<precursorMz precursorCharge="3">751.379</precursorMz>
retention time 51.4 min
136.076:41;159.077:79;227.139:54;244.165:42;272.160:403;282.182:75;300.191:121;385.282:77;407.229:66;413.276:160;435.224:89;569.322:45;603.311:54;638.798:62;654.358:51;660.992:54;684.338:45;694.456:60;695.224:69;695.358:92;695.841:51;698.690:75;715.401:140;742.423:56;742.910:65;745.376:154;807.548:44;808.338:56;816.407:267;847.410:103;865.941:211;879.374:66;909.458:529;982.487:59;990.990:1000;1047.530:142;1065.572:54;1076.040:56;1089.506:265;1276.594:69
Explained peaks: 569.322 y4, 847.410 y6 +YD, 1047.530 y8 +SL, 1276.594 y10 +ND, 638.798 y10++, 816.407 y13++ +ELI, 865.941 y14++ +V, 909.458 y15++ +S, 990.990 y16++ +Y, 660.992 y16+++, 698.690 y17+++ +I, 1076.040 y18++ +G, 159.077 b2 +TG, 272.160 b3 +I, 435.224 b4 +Y, 603.311 b6-H2O, 244.165 a3, 407.229 a4, 745.376 precursor-H2O+++, 136.076 Y immonium
Plausible peptides:
1. TGIYSVELINDSLYDWHVK	0.99
Modified residues: none | Chemical formula: C104H154N24O32 | Theoretical neutral mass: 2251.1161 Da | Explained intensity: 68% | Backbone bonds with an ion: 10 of 18 | Neutral mass: 2251.115 Da

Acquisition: The sample: run type: standard. Precursor fragmentation: HCD. Source: synthetic peptides.